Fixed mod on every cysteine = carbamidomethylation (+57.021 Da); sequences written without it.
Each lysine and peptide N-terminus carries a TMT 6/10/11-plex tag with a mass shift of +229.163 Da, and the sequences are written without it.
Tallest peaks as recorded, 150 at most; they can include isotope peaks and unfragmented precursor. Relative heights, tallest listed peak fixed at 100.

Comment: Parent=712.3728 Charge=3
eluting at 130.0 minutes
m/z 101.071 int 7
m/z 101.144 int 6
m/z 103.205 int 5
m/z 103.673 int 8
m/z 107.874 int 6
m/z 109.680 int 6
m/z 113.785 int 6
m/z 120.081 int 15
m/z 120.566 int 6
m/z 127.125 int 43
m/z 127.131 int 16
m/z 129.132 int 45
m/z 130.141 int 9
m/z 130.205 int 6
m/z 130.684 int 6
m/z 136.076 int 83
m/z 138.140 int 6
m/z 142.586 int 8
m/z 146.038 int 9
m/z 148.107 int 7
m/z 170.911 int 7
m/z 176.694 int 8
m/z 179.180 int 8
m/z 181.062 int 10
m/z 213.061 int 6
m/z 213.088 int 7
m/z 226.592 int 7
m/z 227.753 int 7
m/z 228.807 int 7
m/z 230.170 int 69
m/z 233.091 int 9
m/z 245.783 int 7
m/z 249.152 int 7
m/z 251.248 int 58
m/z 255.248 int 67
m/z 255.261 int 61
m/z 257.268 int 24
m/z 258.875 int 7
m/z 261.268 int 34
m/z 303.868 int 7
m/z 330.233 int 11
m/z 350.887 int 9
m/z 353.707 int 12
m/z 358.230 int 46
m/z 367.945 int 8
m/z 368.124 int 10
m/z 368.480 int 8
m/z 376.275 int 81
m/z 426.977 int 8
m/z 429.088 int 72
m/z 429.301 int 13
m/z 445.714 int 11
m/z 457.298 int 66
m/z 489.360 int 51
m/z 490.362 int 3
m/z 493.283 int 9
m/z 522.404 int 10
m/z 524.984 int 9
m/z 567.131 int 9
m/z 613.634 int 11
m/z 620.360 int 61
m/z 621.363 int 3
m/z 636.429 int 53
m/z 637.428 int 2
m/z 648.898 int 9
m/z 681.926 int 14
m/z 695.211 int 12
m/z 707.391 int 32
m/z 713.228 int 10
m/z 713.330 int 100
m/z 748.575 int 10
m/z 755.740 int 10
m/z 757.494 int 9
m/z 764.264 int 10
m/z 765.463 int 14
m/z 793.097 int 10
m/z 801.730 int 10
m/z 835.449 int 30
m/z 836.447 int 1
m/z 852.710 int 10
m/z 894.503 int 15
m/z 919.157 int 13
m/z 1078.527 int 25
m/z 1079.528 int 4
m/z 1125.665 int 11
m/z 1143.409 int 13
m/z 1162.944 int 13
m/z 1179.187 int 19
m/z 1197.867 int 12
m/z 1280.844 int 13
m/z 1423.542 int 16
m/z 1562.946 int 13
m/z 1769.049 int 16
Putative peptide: QVYSQENYEEFLK
P(correct): 99%
Modified residues: only the fixed ones | Formula: C92[13C]8H149N19[15N]2O30 | Calculated mass: 2134.0988 Da | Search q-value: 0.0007 | Protein: Fatty acid-binding protein, liver-type (A0A3Q2GN34) | Residues: 8-20 | Taxon: Cyprinodon variegatus | Precursor neutral mass: 2134.097 Da | Peptide ends: one end was not made by the enzyme | Residues the ladder does not order: E6-N7
Peak labels:
376.275: y1 +K
489.360: y2 +L
636.429: y3 +F
765.463: y4 +E
894.503: y5 +E
358.230: b1 +Q
457.298: b2 +V
620.360: b3 +Y
707.391: b4 +S
835.449: b5 +Q
1078.527: b7 +EN
330.233: a1
429.301: a2
101.071: Imm-Q
120.081: Imm-F
136.076: Imm-Y
230.170: intact tag
127.125: tag reporter
127.131: tag reporter
129.132: tag reporter
130.141: tag reporter
490.362: y2 13C
621.363: b3 13C
637.428: y3 13C
836.447: b5 13C
1079.528: b7 13C

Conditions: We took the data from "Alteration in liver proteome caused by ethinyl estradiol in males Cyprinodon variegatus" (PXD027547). Species of origin: Cyprinodon variegatus. Sample details: run type: fraction series; material: liver; sex: male; TMT mix: 5 ethinyl estradiol 100 ng/L pools and 5 solvent control (DMSO) pools; time: 7 days exposure. Proteolysis was carried out with trypsin. The peptides were measured on LTQ Orbitrap Elite.